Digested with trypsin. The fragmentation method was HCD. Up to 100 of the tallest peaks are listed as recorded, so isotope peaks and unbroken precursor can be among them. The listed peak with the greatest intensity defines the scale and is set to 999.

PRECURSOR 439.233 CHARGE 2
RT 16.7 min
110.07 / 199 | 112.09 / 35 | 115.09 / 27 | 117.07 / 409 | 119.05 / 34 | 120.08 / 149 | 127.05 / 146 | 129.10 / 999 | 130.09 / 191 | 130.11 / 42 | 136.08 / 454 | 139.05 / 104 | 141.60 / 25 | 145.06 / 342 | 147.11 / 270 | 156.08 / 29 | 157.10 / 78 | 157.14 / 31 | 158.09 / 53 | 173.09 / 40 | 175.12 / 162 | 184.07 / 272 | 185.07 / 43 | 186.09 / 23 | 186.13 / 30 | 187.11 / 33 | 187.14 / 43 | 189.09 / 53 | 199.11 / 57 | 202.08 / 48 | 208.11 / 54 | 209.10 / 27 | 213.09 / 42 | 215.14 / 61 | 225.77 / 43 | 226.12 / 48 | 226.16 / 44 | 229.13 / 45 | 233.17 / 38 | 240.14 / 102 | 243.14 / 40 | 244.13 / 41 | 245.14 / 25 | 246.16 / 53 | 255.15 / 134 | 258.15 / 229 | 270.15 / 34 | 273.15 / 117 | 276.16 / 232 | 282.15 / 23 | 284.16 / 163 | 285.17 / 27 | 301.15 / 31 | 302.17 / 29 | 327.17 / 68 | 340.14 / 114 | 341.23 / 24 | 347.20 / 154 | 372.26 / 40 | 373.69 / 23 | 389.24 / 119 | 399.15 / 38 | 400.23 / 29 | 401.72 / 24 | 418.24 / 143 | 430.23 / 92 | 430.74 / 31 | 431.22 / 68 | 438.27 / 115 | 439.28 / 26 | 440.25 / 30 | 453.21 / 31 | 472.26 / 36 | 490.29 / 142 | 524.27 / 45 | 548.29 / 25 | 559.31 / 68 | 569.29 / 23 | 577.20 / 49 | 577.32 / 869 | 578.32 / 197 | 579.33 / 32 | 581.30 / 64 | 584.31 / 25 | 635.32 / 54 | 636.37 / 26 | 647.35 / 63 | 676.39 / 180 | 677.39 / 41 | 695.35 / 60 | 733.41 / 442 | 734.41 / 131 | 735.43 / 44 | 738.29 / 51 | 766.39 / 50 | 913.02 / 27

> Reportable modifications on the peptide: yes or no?
None.

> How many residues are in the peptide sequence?
9 residues.

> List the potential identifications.
GSGVSTLEK, probability 0.99

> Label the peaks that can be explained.
147.11 (y1), 276.16 (y2), 389.24 (y3), 490.29 (y4), 577.32 (y5), 676.39 (y6), 733.41 (y7), 145.06 (b2), 202.08 (b3), 301.15 (b4), 129.10 (y1-H2O), 130.09 (y1-NH3), 258.15 (y2-H2O), 559.31 (y5-H2O), 401.72 (y8-H2O++), 127.05 (b2-H2O), 184.07 (b3-H2O), 584.31 (b7-H2O), 117.07 (a2), 273.15 (a4), 430.23 (precursor-H2O++), 157.10 (GV internal), 187.11 (VS internal), 187.14 (TL-CO internal), 189.09 (ST internal), 215.14 (TL internal), 226.12 (SGV-H2O internal), 243.14 (LE internal), 244.13 (SGV internal), 284.16 (STL-H2O internal), 302.17 (STL internal), 431.22 (STLE internal), 130.11 (y1-H2O M+1), 185.07 (b3-H2O M+1), 285.17 (STL-H2O internal M+1), 430.74 (precursor-H2O++ M+1), 578.32 (y5 M+1), 579.33 (y5 M+2), 677.39 (y6 M+1), 734.41 (y7 M+1)